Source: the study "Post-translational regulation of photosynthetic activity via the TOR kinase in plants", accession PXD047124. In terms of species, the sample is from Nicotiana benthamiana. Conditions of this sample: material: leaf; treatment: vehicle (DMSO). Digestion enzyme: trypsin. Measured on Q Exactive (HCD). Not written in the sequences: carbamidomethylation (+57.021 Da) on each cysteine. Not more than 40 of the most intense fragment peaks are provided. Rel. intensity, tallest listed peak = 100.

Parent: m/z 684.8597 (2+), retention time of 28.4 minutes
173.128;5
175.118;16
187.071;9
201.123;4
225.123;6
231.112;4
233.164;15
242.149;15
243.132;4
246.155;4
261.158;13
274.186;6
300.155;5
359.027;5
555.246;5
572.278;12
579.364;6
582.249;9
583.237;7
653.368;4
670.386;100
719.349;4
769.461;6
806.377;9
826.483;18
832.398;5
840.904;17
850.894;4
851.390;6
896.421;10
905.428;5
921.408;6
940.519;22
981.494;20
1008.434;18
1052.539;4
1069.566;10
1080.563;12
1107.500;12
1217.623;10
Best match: EGLENGVPGLEVR, 99%
Modified residues: none | Molecular formula: C58H97N17O21 | Mass error: +0.3 ppm | Share of listed intensity explained: 49% | Cleavages seen: 8 of 12 | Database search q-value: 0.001 | Order taken from the database: E1-G2, P8-E11
Annotated peaks:
175.118  y1
187.071  b2
225.123  internal LE-H2O
243.132  internal LE
274.186  y2
300.155  b3
582.249  b6-H2O
583.237  b6-NH3
670.386  y6
769.461  y7
826.483  y8
940.519  y9
1052.539  y10-NH3
1069.566  y10